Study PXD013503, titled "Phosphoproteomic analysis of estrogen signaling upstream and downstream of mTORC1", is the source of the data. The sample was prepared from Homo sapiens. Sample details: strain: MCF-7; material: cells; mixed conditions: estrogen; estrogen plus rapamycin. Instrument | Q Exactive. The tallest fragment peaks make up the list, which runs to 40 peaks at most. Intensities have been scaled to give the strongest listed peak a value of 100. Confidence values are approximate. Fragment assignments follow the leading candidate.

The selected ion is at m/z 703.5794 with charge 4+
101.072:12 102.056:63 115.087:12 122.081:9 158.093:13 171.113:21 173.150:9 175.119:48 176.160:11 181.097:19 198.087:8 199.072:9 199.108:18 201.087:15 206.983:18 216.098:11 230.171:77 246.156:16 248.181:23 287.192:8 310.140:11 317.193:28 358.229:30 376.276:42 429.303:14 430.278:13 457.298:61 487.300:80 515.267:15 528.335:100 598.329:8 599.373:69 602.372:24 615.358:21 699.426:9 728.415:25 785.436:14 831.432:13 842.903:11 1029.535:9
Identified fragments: 175.119 (y1 +R) | 246.156 (y2 +A) | 317.193 (y3 +A) | 430.278 (y4 +L) | 487.300 (y5 +G) | 615.358 (y6 +Q) | 831.432 (y8 +ES) | 1029.535 (y10 +PT) | 515.267 (y10^2+) | 287.192 (b1 +(tmt)-G) | 358.229 (b2 +A) | 457.298 (b3 +V) | 528.335 (b4 +A) | 599.373 (b5 +A) | 728.415 (b6 +E) | 785.436 (b7 +G) | 158.093 (y1-NH3) | 598.329 (y6-NH3) | 842.903 (b15-H3PO4^2+) | 429.303 (a3) | 171.113 (int(AV)) | 181.097 (int(PT-H2O)) | 198.087 (int(SQ-H2O)) | 199.108 (int(PT)) | 201.087 (int(AE)) | 216.098 (int(SQ)) | 101.072 (Q immonium) | 102.056 (E immonium) | 230.171 (intact tag)
Candidates:
1) (tmt)-GAVAAEGAS(ph)DTEREEPTESQGLAAR | medium
2) (tmt)-GAVAAEGASDT(ph)EREEPTESQGLAAR | very low
The doubt is over which residue is modified.
From protein: PHD and RING finger domain-containing protein 1 (PHRF1, Q9P1Y6); Residues: 907-931